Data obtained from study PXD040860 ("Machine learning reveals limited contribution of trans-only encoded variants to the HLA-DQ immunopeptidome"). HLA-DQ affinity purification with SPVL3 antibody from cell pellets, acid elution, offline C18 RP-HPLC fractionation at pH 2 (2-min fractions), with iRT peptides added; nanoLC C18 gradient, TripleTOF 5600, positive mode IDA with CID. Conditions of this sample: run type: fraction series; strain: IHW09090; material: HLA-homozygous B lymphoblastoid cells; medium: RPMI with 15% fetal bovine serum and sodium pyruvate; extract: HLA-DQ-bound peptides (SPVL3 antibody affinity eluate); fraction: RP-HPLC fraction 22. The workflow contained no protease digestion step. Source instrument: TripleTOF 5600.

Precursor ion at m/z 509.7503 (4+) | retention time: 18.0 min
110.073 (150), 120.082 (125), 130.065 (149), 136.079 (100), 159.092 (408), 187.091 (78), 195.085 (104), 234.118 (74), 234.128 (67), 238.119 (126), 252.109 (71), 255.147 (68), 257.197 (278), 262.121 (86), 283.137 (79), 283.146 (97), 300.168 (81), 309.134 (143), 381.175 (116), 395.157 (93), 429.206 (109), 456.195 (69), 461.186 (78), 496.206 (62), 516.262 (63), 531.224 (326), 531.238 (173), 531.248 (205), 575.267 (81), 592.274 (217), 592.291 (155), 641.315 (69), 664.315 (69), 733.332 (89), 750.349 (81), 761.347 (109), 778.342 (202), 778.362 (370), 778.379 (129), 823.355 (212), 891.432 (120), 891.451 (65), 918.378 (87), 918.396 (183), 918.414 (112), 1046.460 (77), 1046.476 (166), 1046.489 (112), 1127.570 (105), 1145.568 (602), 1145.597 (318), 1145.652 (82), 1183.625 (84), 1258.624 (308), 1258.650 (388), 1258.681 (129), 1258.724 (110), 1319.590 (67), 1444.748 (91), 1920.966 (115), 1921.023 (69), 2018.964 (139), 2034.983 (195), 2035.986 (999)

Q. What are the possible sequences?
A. {"NGKEYWLVKNSWGHNFG": "99%"}

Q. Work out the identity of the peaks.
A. y5 = 531.238 | y8 = 918.378 | y9 = 1046.476 | y10 = 1145.568 | y11 = 1258.624 | y16^3+ = 641.315 | b3 = 300.168 | b4 = 429.206 | b5 = 592.274 | b6 = 778.362 | b7 = 891.432 | y4-H2O = 456.195 | b3-NH3 = 283.137 | precursor = 2035.986 | H immonium = 110.073 | F immonium = 120.082 | W immonium = 159.092

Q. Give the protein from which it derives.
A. Cathepsin S (CTSS, P25774), residues 289 to 305.

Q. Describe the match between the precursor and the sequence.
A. With a calculated m/z of 509.7498, the error comes to +1.0 ppm.

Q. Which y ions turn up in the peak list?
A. y5, y8, y9, y10, y11 and y16.